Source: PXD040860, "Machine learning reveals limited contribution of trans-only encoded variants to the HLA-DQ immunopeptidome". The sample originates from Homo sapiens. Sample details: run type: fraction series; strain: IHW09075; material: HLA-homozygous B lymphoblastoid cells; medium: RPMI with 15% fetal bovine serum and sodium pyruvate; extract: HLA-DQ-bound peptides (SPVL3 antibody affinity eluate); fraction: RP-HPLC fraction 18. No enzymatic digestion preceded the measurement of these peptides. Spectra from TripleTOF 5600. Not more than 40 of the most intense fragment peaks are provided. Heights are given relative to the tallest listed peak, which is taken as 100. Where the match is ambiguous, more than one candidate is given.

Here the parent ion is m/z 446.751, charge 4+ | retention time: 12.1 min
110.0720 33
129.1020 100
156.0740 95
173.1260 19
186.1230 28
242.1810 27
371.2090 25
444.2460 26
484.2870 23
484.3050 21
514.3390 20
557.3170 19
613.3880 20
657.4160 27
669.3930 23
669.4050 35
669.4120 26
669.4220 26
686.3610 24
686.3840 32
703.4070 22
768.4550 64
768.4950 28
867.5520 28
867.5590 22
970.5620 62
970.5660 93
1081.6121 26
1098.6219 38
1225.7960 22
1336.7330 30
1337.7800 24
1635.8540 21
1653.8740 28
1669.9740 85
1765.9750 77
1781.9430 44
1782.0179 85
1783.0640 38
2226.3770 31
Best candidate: IKSLDEQCVVGKISKH
Confidence in the match: very strong, 99%
Elemental formula: C77H134N22O24S | Monoisotopic mass: 1782.9662 Da | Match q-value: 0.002 | Observed mass: 1782.975 Da | Residues the ladder does not order: I1-K2, S3-D5, G11-K12, S14-K15
Assigned peaks: y1 at 156.0740, y3 at 371.2090, y4 at 484.2870, y6 at 669.4050, y7 at 768.4550, y8 at 867.5520, y9 at 970.5620, y10 at 1098.6219, b2 at 242.1810, b5 at 557.3170, b6 at 686.3610, y10-NH3 at 1081.6121, y15-NH3 at 1653.8740, int(KSLD) at 444.2460, immonium H at 110.0720